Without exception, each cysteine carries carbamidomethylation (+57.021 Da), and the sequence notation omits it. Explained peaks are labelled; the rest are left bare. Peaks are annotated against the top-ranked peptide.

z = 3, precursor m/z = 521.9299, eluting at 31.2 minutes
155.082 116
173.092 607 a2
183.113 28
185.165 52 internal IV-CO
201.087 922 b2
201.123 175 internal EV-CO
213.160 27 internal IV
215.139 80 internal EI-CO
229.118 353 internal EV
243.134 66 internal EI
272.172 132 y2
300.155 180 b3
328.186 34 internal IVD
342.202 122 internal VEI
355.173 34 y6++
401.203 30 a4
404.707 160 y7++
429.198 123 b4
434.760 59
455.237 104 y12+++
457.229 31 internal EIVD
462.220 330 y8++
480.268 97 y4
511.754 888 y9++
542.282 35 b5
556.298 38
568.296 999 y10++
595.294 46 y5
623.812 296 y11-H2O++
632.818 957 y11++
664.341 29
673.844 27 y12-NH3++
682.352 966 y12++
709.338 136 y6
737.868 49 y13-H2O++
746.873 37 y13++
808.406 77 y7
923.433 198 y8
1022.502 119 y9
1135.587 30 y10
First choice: AEVEIVDVNDHAPR (99%)
Elemental formula: C66H106N20O24 | Calculated monoisotopic mass: 1562.7689 Da | Precursor error: -0.6 ppm | Observed mass: 1562.768 Da

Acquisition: The sample: run type: standard. Peptide fragmentation: HCD. Material: synthetic peptides.